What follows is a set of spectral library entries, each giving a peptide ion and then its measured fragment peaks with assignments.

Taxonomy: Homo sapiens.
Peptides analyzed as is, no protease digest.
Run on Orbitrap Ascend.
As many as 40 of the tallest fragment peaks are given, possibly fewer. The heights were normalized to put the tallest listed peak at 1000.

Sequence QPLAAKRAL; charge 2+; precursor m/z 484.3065
967.580 <1000>, 949.580 <782>, 742.494 <127> y7, 629.410 <94> y6, 854.496 <88>, 558.372 <69> y5, 229.155 <57>, 739.385 <49>, 837.494 <48>, 208.108 <46> b2-18
487.336 <36> y4, 418.759 <28> b8^2, 393.214 <24> b4-17, 623.338 <23>, 932.566 <22>, 640.363 <21>, 711.390 <21>, 837.283 <20>, 839.546 <15> y8, 359.241 <15> y3
868.519 <15>, 257.197 <14>, 294.182 <12>, 180.113 <12>, 904.573 <12>, 712.404 <12>, 209.092 <11> b2-17, 811.481 <10>
P(correct): 0.99

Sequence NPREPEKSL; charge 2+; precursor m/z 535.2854
1068.564 <1000>, 1051.534 <381>, 938.468 <185> b8, 723.342 <170> b6, 851.438 <121> b7, 129.102 <97>, 920.462 <90> b8-18, 956.484 <65>, 219.134 <54> y2, 525.791 <51>
527.290 <51>, 500.291 <49>, 675.325 <42>, 497.250 <41> b4, 221.085 <39>, 166.054 <35>, 904.398 <29>, 561.279 <27>, 478.256 <27>, 452.227 <26>
426.224 <26> b7^2, 740.371 <26>, 476.277 <25> y4, 921.424 <24>, 445.729 <24>, 573.326 <22> y5, 905.381 <21>, 845.419 <21>, 706.324 <20> b6-17, 368.206 <20> b3
790.352 <19>, 491.286 <17>, 347.230 <16> y3, 353.160 <16>, 341.018 <16>, 157.109 <16>, 426.192 <15>, 471.650 <15>, 391.208 <15>, 110.071 <14>
P(correct): 0.99

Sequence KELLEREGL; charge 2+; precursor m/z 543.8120
1086.612 <1000> p, 958.521 <222> y8, 829.479 <217> y7, 1069.590 <114>, 129.102 <75>, 716.394 <71> y6, 870.429 <57>, 1058.536 <44>, 856.426 <38>, 240.134 <38> b2-18
603.310 <36> y5, 189.087 <32>, 838.416 <28>, 136.076 <27>, 217.082 <19>, 900.525 <19>, 486.786 <19>, 821.415 <18>, 1051.573 <18>, 839.401 <17>
269.162 <17>, 940.510 <17> y8-18, 922.466 <16>, 487.267 <16>, 499.277 <14>, 474.267 <14> y4, 755.406 <12>, 229.155 <12>, 120.081 <11>, 258.144 <10> b2
P(correct): 0.99